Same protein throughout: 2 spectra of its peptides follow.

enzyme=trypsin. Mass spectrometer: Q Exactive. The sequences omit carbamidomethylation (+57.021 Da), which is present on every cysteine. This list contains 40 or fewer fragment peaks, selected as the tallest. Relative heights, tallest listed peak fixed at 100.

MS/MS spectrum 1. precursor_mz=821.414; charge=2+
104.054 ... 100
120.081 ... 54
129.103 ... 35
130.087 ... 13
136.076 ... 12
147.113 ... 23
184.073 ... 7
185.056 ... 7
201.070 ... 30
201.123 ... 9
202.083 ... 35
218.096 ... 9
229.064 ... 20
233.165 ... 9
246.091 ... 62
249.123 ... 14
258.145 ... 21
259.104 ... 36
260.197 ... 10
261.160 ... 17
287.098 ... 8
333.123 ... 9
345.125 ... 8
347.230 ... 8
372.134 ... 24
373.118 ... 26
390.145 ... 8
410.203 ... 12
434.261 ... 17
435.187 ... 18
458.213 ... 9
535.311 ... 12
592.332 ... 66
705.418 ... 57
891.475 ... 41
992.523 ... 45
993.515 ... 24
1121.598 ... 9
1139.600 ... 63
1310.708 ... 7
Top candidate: MNSGIFTADIGTSSLK, probability 99%
Peak identities: immonium M (104.054) | immonium F (120.081) | y1-H2O (129.103) | y1-NH3 (130.087) | y1 (147.113) | internal NS-H2O (184.073) | internal SL (201.123) | internal NS (202.083) | a2 (218.096) | b2-NH3 (229.064) | internal IF-CO (233.165) | b2 (246.091) | internal FT (249.123) | internal SGI (258.145) | internal NSG (259.104) | y2 (260.197) | internal IF (261.160) | b3 (333.123) | y3 (347.230) | b4-H2O (372.134) | b4-NH3 (373.118) | b4 (390.145) | y4 (434.261) | internal FTAD (435.187) | y5 (535.311) | y6 (592.332) | y7 (705.418) | y9 (891.475) | y10 (992.523) | y11-H2O (1121.598) | y11 (1139.600)

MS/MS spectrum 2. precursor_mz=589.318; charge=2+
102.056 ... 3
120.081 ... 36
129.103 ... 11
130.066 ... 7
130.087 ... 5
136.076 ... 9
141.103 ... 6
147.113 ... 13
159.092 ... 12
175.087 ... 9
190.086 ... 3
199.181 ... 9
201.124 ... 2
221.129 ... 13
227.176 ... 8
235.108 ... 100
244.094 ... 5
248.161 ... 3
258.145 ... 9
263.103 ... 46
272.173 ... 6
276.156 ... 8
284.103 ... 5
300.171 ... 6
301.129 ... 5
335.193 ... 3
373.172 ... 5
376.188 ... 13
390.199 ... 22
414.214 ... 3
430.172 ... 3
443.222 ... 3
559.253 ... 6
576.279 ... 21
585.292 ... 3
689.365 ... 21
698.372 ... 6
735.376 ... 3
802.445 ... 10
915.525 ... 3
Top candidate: DFLLLWNEK, probability 99%
Peak identities: immonium E (102.056) | immonium F (120.081) | y1-H2O (129.103) | y1-NH3 (130.087) | y1 (147.113) | immonium W (159.092) | internal LL-CO (199.181) | internal LL (227.176) | a2 (235.108) | internal NE (244.094) | y2-H2O (258.145) | b2 (263.103) | y2 (276.156) | internal LW (300.171) | internal WN (301.129) | y3-NH3 (373.172) | b3 (376.188) | y3 (390.199) | internal LWN (414.214) | internal WNE (430.172) | y4-NH3 (559.253) | y4 (576.279) | y5 (689.365) | y6 (802.445) | y7 (915.525)

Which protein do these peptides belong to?
Carbohydrate kinase, FGGY family protein (FUT82_04330, A0A0B7GVZ8, Treponema phagedenis).

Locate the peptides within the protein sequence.
MNSGIFTADIGTSSLK (1-16), DFLLLWNEK (83-91).

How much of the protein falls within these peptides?
Sequence coverage: 25/411 residues, 6%.